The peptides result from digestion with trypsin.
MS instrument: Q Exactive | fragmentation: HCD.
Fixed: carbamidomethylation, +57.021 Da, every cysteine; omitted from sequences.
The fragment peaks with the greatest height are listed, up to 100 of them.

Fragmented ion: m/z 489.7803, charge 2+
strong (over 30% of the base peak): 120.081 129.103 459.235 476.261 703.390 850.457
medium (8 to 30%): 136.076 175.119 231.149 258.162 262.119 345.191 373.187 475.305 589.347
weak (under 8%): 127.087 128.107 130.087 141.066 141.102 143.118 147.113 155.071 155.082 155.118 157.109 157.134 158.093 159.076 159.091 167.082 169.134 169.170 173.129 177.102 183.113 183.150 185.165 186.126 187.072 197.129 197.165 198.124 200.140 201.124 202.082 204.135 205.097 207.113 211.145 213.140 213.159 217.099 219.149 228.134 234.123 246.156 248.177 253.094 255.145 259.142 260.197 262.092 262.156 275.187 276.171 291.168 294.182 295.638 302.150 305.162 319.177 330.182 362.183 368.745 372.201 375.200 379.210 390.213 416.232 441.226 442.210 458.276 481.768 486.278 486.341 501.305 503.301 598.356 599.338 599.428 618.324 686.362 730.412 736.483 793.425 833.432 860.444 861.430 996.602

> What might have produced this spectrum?
KFNIPGFR - 99%

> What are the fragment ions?
175.12  y1
379.21  y3
476.26  y4
589.35  y5
703.39  y6
850.46  y7
276.17  b2
390.21  b3
503.30  b4
157.11  y1-18
158.09  y1-17
305.16  y2-17
362.18  y3-17
459.24  y4-17
686.36  y6-17
833.43  y7-17
258.16  b2-18
259.14  b2-17
372.20  b3-18
373.19  b3-17
248.18  a2
475.31  a4
127.09  internal-PG-28
155.08  internal-PG
177.10  internal-GF-28
183.15  internal-IP-28
200.14  internal-NI-28
205.10  internal-GF
211.15  internal-IP
228.13  internal-NI
234.12  internal-FN-28
262.12  internal-FN
302.15  internal-PGF
120.08  imm(F)